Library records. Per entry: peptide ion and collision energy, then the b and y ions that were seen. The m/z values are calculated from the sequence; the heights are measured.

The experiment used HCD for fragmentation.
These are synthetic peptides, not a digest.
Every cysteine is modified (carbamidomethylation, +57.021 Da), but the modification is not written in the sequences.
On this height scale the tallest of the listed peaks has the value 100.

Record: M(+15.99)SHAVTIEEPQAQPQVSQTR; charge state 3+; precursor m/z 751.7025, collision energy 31
175.12  2 (y1); 372.13  2 (b3); 408.22  17 (y7++); 443.17  6 (b4); 491.26  14 (y4)
507.73  1 (b9++); 542.24  11 (b5); 590.33  8 (y5); 620.33  13 (y11++); 643.29  8 (b6)
655.81  4 (b12++); 718.38  7 (y6); 756.37  10 (b7); 815.44  100 (y7); 885.41  15 (b8)
943.50  15 (y8); 1014.46  42 (b9); 1239.64  6 (y11); 1310.60  2 (b12); 1438.66  2 (b13)

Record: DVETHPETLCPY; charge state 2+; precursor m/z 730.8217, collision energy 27
182.08  1 (y1); 215.10  1 (b2); 279.13  100 (y2); 439.16  9 (y3); 582.25  8 (b5)
808.35  2 (b7); 909.39  4 (b8); 1022.48  11 (b9); 1182.51  34 (b10)

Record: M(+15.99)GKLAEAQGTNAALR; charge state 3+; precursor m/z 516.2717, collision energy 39
175.12  47 (y1); 205.06  5 (b2); 259.14  1 (b5++); 288.20  18 (y2); 323.67  4 (b6++)
333.16  8 (b3); 359.18  9 (b7++); 359.24  29 (y3); 430.28  41 (y4); 446.24  8 (b4)
517.28  14 (b5); 544.32  57 (y5); 645.37  27 (y6); 646.32  25 (b6); 702.39  100 (y7)
717.36  13 (b7); 830.45  11 (y8); 845.42  2 (b8); 901.48  3 (y9)

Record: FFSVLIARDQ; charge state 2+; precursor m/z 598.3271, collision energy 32
147.08  5 (y1); 262.10  3 (y2); 295.14  24 (b2); 382.18  15 (b3); 418.20  7 (y3)
489.24  33 (y4); 594.33  2 (b5); 602.33  52 (y5); 715.41  73 (y6); 814.48  22 (y7)
901.51  100 (y8); 934.55  1 (b8); 1048.58  7 (y9); 1049.58  3 (b9)

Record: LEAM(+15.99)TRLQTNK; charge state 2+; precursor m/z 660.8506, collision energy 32
147.11  39 (y1); 243.13  91 (b2); 261.16  43 (y2); 314.17  22 (b3); 362.20  39 (y3)
480.25  9 (b8++); 490.26  9 (y4); 504.27  9 (y8++); 530.78  4 (b9++); 539.79  100 (y9++)
587.80  4 (b10++); 603.35  9 (y5); 604.31  39 (y10++); 718.36  13 (b6); 759.45  13 (y6)
831.44  13 (b7); 860.49  22 (y7); 959.50  39 (b8); 1007.53  9 (y8); 1060.55  26 (b9)
1078.57  48 (y9); 1174.59  22 (b10)

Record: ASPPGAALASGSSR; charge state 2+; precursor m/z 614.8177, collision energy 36
175.12  3 (y1); 406.20  3 (y4); 487.26  34 (y11++); 493.24  9 (y5); 535.78  100 (y12++)
564.27  20 (y6); 677.36  14 (y7); 748.39  13 (y8); 819.43  7 (y9); 876.45  23 (y10)
973.51  49 (y11); 1070.56  3 (y12)

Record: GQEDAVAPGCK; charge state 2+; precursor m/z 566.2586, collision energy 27
147.11  2 (y1); 186.09  61 (b2); 307.14  2 (y2); 315.13  14 (b3); 364.16  5 (y3)
430.16  7 (b4); 461.22  100 (y4); 473.72  2 (y9++); 501.19  13 (b5); 532.25  80 (y5)
537.75  2 (y10++); 600.26  11 (b6); 631.32  38 (y6); 671.30  10 (b7); 702.36  22 (y7)
817.39  39 (y8); 946.43  62 (y9)

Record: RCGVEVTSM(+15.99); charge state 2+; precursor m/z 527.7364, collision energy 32
166.05  100 (y1); 253.09  78 (y2); 301.64  1 (b5++); 317.14  2 (b2); 351.17  1 (b6++)
354.13  14 (y3); 374.16  2 (b3); 401.70  4 (b7++); 453.20  2 (y4); 473.23  13 (b4)
602.27  75 (b5); 701.34  48 (b6); 802.39  45 (b7); 889.42  26 (b8)

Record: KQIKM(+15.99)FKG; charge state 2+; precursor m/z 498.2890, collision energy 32
204.13  59 (y2); 257.16  24 (b2); 351.20  24 (y3); 370.24  41 (b3); 434.24  53 (y7++)
460.77  41 (b7++); 626.33  53 (y5); 739.42  100 (y6); 792.44  24 (b6); 867.48  47 (y7)

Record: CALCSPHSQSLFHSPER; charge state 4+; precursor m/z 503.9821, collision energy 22
175.12  3 (y1); 232.08  24 (b2); 313.16  9 (y5++); 345.16  10 (b3); 386.69  3 (y6++)
401.21  11 (y3); 413.67  2 (b7++); 442.22  7 (y11+++); 474.57  7 (y12+++); 488.25  16 (y4)
509.23  12 (b13+++); 538.24  10 (b14+++); 556.92  52 (y14+++); 564.73  4 (b10++); 594.29  8 (y10++)
594.62  100 (y15+++); 613.60  2 (b16+++); 618.30  22 (y16+++); 621.27  3 (b11++); 625.31  7 (y5)
662.82  4 (y11++); 694.81  2 (b12++); 711.35  6 (y12++); 754.87  5 (y13++); 763.34  1 (b13++)
772.37  1 (y6); 834.88  2 (y14++)

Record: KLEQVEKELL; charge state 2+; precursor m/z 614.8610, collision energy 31
132.10  20 (y1); 242.19  14 (b2); 245.19  33 (y2); 371.23  22 (b3); 374.23  3 (y3)
428.25  2 (b7++); 492.77  62 (b8++); 502.32  12 (y4); 549.31  100 (b9++); 598.36  19 (b5)
631.37  11 (y5); 727.40  35 (b6); 730.43  8 (y6); 855.49  18 (b7); 858.49  7 (y7)
984.54  22 (b8); 987.54  17 (y8); 1097.62  4 (b9); 1100.62  11 (y9)